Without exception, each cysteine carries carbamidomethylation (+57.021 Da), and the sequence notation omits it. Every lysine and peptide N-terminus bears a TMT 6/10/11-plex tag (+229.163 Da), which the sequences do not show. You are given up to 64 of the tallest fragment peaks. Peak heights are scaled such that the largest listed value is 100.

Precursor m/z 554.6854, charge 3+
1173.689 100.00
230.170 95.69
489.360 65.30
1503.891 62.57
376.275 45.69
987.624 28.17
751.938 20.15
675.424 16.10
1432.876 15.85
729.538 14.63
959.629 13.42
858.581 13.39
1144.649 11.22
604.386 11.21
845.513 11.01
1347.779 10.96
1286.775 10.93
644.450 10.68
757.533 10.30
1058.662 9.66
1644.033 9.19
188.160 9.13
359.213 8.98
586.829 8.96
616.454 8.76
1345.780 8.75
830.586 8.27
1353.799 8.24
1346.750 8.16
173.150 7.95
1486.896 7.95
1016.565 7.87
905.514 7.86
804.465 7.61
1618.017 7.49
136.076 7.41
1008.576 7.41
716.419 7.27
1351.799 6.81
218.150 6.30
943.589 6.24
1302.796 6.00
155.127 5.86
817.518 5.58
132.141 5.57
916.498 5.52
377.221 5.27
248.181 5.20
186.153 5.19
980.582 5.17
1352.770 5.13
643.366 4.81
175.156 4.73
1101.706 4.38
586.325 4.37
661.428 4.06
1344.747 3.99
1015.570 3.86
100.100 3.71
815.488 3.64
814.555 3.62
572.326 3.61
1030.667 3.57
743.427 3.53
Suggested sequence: GKLTEADIK
Est. probability: 0.99
Could also be: none in contention
Modified residues: only the fixed ones
Molecular formula: C66[13C]12H135N14[15N]3O21
Backbone bonds with an ion: 7 of 8
Measured neutral mass: 1661.034 Da
Explained peaks: whole tag (230.170), y(1) (376.275), y(2) (489.360), y(3) (604.386), a(2) (616.454), b(2) (644.450), y(4) (675.424), a(3) (729.538), b(3) (757.533), y(5) (804.465), a(4) (830.586), b(4) (858.581), y(6) (905.514), a(5) (959.629), b(5) (987.624), a(6) (1030.667), b(6) (1058.662), b(7) (1173.689), b(8) (1286.775)

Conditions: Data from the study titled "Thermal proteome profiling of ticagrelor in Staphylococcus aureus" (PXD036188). In terms of species, the sample is from Staphylococcus aureus. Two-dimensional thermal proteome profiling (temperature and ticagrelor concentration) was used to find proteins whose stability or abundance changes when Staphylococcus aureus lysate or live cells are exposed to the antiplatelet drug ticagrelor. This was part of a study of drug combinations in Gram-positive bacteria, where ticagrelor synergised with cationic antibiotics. Cells or lysate treated with ticagrelor doses, heated across a temperature range; soluble protein collected, processed by modified SP3, trypsin-digested, TMT-labelled, analysed by shotgun LC-MS/MS on a Q Exactive Orbitrap. Experimental condition: tmt mix: ticagrelor doses and temperatures (2D thermal proteome profiling). The peptides result from digestion with trypsin. The mass spectrometer used for acquisition was Q Exactive.